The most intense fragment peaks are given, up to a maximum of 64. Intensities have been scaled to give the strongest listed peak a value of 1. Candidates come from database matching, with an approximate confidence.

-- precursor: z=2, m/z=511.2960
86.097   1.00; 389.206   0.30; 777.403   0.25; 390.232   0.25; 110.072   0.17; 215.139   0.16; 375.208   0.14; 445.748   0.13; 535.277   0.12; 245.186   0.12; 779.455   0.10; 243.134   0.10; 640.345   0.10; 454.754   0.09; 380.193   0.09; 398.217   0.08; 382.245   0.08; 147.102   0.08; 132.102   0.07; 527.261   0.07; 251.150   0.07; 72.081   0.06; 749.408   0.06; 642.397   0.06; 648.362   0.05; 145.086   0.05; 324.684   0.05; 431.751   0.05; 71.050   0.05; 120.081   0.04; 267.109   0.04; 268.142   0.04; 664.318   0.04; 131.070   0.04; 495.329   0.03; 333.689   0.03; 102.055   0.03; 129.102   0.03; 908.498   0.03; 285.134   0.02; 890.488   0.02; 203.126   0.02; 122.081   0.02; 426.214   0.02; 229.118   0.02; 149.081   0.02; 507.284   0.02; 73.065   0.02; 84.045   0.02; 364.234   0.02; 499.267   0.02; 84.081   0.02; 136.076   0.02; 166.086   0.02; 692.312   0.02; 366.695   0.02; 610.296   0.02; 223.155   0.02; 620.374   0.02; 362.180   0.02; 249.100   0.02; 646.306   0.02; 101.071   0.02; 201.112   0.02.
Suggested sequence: IEHFIHII, probability 65%; or IEHFIHLI, probability 30%
Neutral mass: 1020.577 Da
Annotated peaks (best match):
immonium E-H2O	84.045
immonium L/I	86.097
immonium E	102.055
immonium H	110.072
immonium F	120.081
y1	132.102
a2	215.139
internal-IH-CO	223.155
b2	243.134
y2	245.186
internal-EH-H2O	249.100
internal-IH	251.150
internal-EH	267.109
internal-HF	285.134
b3-H2O	362.180
y3-H2O	364.234
b3	380.193
y3	382.245
b6 2+	389.206
y6 2+	390.232
internal-HFI	398.217
b7 2+	445.748
y7 2+	454.754
y4	495.329
a4	499.267
b4	527.261
internal-HFIH	535.277
b5	640.345
y5	642.397
a6	749.408
b6	777.403
y6	779.455
b7	890.488
y7	908.498

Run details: The sample was taken from Homo sapiens. Sample conditions: strain: HMy2.C1R transfected with HLA-B*40:02; material: B lymphoblastoid cells; extract: HLA class I-bound peptides (W6/32 immunoaffinity, acid elution). A protease was not used on the sample before the peptides were measured. Fragment spectra were generated by HCD and measured on Q Exactive.